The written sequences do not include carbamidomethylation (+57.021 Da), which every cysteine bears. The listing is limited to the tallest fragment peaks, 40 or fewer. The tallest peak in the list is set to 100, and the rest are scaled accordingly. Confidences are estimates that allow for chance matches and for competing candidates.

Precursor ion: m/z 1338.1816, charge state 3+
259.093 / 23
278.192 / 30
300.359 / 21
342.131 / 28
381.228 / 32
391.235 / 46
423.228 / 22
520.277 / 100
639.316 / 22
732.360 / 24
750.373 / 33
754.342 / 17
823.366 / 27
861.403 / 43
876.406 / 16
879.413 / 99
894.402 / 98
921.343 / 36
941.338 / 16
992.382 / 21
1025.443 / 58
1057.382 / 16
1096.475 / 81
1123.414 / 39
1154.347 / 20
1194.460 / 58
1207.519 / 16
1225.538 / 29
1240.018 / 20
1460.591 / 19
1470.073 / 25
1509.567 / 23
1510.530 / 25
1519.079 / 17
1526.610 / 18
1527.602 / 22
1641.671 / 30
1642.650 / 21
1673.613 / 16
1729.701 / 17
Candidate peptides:
1. EETPPPVEPEEEEDT[Phospho]EDAGLDDWEAMAS[Phospho]DEETEK[Label:2H(4)], 0.90
Modified residues: phosphorylation on T15, phosphorylation on S28 and a SILAC label on K34
Monoisotopic mass: 4011.5003 Da
Bonds covered: 11 of 33
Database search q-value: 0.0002
Taxon: Homo sapiens
Observed mass: 4011.523 Da
What each peak is:
  259.09 b2
  342.13 b3-H2O
  381.23 y3
  391.24 int. PPPV
  423.23 int. PPVE
  520.28 int. PPPVE
  639.32 y5
  732.36 b7-H2O
  750.37 b7
  754.34 y6
  823.37 y7-H3PO4
  861.40 b8-H2O
  879.41 b8
  894.40 y8-H3PO4
  921.34 y7
  992.38 y8
  1025.44 y9-H3PO4
  1096.48 y10-H3PO4
  1123.41 y9
  1194.46 y10
  1509.57 y12
  1510.53 y25-NH3^2
  1641.67 y14-H3PO4
  1729.70 y30-H3PO4^2

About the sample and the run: This sample is of Homo sapiens origin. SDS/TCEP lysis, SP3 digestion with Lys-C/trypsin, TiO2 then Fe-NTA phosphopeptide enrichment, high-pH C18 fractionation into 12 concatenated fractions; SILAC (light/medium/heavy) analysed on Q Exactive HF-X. The digesting enzyme was trypsin. Instrument: Q Exactive HF-X (fragmentation by HCD).